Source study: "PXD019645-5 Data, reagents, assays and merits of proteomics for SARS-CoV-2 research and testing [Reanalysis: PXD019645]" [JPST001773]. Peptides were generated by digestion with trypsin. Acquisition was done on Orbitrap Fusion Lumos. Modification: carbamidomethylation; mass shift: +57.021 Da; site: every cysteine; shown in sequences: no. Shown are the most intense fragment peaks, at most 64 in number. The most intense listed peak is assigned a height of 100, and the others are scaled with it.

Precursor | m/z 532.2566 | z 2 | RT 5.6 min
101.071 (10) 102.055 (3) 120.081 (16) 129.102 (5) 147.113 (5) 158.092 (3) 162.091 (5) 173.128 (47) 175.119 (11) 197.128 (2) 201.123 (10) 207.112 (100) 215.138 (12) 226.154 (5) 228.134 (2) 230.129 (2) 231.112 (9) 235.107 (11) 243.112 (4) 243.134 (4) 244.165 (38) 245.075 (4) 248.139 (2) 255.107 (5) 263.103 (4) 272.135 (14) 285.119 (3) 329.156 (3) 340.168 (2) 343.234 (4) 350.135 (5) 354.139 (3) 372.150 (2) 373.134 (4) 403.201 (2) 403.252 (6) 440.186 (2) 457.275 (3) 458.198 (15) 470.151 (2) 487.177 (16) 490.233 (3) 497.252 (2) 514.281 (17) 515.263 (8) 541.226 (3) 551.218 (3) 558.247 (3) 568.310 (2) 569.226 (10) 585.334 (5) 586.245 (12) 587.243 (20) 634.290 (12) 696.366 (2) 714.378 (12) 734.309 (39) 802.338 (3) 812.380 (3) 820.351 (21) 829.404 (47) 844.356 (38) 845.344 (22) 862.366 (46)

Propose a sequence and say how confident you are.
SFDEQNVPK - near certain

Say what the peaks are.
147.113: y1 | 244.165: y2 | 343.234: y3 | 457.275: y4 | 585.334: y5 | 714.378: y6 | 829.404: y7 | 235.107: b2 | 350.135: b3 | 820.351: b7 | 129.102: y1-H2O | 226.154: y2-H2O | 568.310: y5-NH3 | 696.366: y6-H2O | 812.380: y7-NH3 | 802.338: b7-H2O | 207.112: a2 | 354.139: internal EQN-H2O | 372.150: internal EQN | 373.134: internal DEQ | 487.177: internal DEQN | 101.071: immonium Q | 102.055: immonium E | 120.081: immonium F

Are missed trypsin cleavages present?
None were missed.